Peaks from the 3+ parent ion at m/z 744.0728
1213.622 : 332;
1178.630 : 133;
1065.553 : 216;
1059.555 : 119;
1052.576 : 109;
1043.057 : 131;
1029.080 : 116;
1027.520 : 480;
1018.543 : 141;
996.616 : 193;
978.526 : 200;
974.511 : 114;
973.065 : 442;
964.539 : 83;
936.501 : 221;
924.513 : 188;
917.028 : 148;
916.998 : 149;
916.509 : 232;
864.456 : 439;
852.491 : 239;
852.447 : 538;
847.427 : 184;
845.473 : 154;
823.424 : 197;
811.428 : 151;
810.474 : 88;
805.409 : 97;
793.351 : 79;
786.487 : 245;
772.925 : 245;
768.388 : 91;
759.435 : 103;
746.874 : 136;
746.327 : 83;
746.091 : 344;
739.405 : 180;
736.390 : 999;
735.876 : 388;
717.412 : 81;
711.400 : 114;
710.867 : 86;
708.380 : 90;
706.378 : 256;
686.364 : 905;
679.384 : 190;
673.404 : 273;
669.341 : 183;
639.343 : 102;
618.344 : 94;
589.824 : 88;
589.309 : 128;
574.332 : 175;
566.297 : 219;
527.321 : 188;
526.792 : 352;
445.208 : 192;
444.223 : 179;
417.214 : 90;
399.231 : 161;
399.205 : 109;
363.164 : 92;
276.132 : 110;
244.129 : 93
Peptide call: LGLDKPSVNQIELHPWQQK
Match probability: 99%
Monoisotopic mass: 2229.1906 Da | Share of listed intensity explained: 38% | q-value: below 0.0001 | Order not shown by the fragments: G2-D4, P6-S7, W16-Q17, Q18-K19
Matched peaks: 399.231 [b4], 526.792 [b10 2+], 527.321 [b5], 574.332 [b11-H2O 2+], 589.309 [y4], 589.824 [y9 2+], 639.343 [b12-NH3 2+], 669.341 [y5-NH3], 686.364 [y5], 706.378 [y18 3+], 710.867 [y11 2+], 711.400 [b7], 772.925 [b14 2+], 810.474 [b8], 823.424 [y6], 852.447 [y14 2+], 916.509 [y15 2+], 924.513 [b9], 936.501 [y7], 978.526 [b17 2+], 1052.576 [b10], 1065.553 [y8], 1178.630 [y9]
Likely co-fragmented peptide: QFSVYQGLYNAAK (2+, m/z 744.88): 363.164 [b3], 566.297 [y5], 679.384 [y6], 864.456 [y8], 1027.520 [y9], 1213.622 [y11]

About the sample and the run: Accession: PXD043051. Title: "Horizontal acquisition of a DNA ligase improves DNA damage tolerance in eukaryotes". Sample source (organism): Adineta vaga. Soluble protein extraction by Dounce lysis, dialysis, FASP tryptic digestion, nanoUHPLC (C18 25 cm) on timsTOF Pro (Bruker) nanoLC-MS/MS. Experimental condition: material: whole animal soluble protein extract. Proteolytic enzyme: trypsin. The experiment used timsTOF Pro as its mass spectrometer.